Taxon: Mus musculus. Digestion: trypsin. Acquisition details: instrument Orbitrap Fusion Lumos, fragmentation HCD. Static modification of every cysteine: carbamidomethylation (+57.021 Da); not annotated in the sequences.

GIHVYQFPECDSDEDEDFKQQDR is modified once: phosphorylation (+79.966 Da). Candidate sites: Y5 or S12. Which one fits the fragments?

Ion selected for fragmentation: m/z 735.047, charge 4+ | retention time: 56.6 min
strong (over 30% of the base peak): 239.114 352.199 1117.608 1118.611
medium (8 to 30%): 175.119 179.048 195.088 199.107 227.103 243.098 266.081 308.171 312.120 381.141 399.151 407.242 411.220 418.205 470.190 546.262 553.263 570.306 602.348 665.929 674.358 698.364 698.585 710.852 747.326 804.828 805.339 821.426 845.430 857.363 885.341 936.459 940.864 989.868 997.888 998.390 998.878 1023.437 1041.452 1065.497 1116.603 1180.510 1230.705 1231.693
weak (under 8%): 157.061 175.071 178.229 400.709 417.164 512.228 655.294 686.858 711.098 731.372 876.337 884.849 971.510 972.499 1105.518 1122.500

S12 carries the modification: GIHVYQFPECDS[+79.9663]DEDEDFKQQDR. It is S12, and not Y5, that fits b5 at 570.306, b6 at 698.364 and b7 at 845.430.

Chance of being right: 99%
Marked peaks: y1 175.119, b3 308.171, b4 407.242, y6++ 411.220, y3 418.205, y4 546.262, b5 570.306, y10++ 655.294, y5 674.358, b6 698.364, y13-H3PO4++ 804.828, y6 821.426, b7 845.430, y14-H3PO4++ 884.849, y7 936.459, y16-H3PO4++ 997.888, y16-H3PO4++ M+1 998.390, y8 1065.497, y9 1180.510